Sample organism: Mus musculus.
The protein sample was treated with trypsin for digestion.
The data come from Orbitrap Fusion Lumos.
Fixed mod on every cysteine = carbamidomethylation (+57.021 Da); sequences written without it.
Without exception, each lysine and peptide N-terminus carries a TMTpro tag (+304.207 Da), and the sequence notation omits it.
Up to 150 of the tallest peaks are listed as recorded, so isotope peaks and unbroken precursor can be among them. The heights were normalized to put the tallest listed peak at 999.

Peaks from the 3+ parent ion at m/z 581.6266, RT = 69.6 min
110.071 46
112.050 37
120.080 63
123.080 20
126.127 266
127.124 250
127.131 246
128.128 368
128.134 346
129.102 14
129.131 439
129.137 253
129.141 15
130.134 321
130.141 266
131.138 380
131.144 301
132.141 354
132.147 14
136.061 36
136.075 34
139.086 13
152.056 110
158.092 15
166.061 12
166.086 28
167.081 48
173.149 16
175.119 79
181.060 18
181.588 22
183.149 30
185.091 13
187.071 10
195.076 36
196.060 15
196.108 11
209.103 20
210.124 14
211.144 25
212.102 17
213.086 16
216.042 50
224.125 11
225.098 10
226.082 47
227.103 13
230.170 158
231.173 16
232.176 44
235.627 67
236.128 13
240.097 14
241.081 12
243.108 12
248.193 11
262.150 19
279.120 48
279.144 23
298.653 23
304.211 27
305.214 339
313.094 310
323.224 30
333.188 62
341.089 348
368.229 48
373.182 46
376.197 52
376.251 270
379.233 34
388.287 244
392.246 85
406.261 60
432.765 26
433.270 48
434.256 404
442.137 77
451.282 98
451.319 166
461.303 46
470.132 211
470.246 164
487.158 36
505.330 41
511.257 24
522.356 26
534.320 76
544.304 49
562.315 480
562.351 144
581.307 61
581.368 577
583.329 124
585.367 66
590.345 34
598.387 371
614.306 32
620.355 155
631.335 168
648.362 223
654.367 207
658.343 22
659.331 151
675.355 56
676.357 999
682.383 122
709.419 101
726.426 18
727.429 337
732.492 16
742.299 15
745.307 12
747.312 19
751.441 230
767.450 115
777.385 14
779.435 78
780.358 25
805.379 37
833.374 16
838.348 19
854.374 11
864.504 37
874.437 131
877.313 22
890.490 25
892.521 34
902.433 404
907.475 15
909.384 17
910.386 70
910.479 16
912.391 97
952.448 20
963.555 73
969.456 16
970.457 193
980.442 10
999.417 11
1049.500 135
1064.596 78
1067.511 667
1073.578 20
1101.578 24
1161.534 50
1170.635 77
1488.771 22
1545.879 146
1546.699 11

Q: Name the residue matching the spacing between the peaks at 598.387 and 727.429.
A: The residue mass of glutamate (E) is 129.043, which matches the gap of 129.042.

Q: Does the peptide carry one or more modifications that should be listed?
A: Yes, it carries phosphorylation on Y5.

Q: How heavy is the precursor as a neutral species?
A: It is 1741.858 Da, since (m/z − 1.00728) × 3 gives that value.

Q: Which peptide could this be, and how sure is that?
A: EQNPY[Phospho]EKF, 99%

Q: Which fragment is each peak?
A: y1 = 166.09 | y2 = 598.39 | y3 = 727.43 | y4 = 970.46 | y5 = 1067.51 | b1 = 434.26 | b2 = 562.32 | b3 = 676.36 | y3-H2O = 709.42 | y4-H2O = 952.45 | y5-H2O = 1049.50 | b2-H2O = 544.30 | b3-H2O = 658.34 | b3-NH3 = 659.33 | b5-NH3 = 999.42 | a1 = 406.26 | a2 = 534.32 | a3 = 648.36 | PY[Phospho]E internal = 470.13 | Y[Phospho]EK internal = 805.38 | PY[Phospho]EK internal = 902.43 | F immonium = 120.08 | Y immonium = 136.08 | Y(ph) immonium = 216.04 | whole tag = 305.21 | tag reporter = 126.13 | tag reporter = 127.12 | tag reporter = 127.13 | tag reporter = 128.13 | tag reporter = 128.13 | tag reporter = 129.13 | tag reporter = 129.14 | tag reporter = 129.14 | tag reporter = 130.13 | tag reporter = 130.14 | tag reporter = 131.14 | tag reporter = 131.14 | tag reporter = 132.14 | tag reporter = 132.15

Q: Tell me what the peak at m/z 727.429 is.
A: m/z 727.429 corresponds to y3, i.e. the last 3 residues (EKF), charge 1+.